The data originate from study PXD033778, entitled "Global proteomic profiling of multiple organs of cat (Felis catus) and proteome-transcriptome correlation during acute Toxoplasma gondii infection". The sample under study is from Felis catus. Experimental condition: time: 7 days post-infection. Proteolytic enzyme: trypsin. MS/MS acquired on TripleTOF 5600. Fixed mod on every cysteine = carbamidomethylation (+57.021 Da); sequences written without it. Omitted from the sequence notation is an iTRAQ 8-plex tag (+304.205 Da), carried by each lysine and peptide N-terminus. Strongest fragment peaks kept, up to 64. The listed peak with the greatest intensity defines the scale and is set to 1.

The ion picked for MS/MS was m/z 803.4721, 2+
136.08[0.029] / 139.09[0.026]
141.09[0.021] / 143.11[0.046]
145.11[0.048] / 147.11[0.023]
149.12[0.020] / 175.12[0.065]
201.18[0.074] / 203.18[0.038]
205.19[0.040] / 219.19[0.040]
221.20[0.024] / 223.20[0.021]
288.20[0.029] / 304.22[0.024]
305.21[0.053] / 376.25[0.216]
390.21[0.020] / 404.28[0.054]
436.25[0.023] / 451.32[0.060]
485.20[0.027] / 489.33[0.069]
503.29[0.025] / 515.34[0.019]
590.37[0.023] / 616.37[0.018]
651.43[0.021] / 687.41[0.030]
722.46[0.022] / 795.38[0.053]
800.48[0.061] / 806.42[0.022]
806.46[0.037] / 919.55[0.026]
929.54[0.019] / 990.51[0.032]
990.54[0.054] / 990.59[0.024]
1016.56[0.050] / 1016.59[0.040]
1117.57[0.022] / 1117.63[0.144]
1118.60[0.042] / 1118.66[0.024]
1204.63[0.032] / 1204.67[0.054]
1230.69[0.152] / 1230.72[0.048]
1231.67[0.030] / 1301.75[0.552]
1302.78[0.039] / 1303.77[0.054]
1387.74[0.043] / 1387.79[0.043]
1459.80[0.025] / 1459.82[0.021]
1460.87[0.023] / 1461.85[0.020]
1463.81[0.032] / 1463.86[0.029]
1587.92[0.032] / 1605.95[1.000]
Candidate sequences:
  ALTSEIALLQSR: confident, 99%
Modifications: only the fixed ones
Formula: C63[13C]7H124N19[15N]O22
Theoretical neutral mass: 1604.9404 Da
Precursor error: -6.7 ppm
Cleavages seen: 10 of 11
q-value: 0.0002
Protein: Dolichyl-diphosphooligosaccharide--protein glycosyltransferase subunit 1 (RPN1, A0ABI7X044)
Species: Felis catus
Observed mass: 1604.930 Da
Residues whose order the peaks leave open: Q10-S11
Fragment ions: 175.12: y1 +R, 390.21: y3 +QS, 503.29: y4 +L, 616.37: y5 +L, 687.41: y6 +A, 929.54: y8 +EI, 1016.56: y9 +S, 1117.63: y10 +T, 1230.69: y11 +L, 376.25: b1 +A, 489.33: b2 +L, 590.37: b3 +T, 806.46: b5 +SE, 919.55: b6 +I, 990.59: b7 +A, 1605.95: prec, 305.21: whole tag